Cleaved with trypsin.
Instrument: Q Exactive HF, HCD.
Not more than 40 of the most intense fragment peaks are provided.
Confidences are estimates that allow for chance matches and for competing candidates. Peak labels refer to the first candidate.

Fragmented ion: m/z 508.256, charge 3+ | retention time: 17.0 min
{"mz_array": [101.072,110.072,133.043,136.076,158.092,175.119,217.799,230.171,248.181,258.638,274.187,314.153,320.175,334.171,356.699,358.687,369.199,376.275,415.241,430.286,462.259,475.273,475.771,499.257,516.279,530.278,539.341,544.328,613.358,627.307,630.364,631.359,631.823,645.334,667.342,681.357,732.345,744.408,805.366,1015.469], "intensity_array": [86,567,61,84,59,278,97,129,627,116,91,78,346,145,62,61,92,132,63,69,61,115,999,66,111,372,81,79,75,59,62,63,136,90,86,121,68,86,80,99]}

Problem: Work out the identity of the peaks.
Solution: 175.119 [y1 +R] | 645.334 [y5] | 805.366 [y6 +C[+57.0215]] | 430.286 [b2 +[+229.1629]-SI] | 544.328 [b3 +N] | 631.359 [b4 +S] | 158.092 [y1-NH3] | 499.257 [y4-NH3] | 613.358 [b4-H2O] | 133.043 [immonium C(cam)] | 230.171 [cleaved tag]

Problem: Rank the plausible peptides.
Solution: [+229.1629]-SINSSC[+57.0215]EINNR
Confidence: secure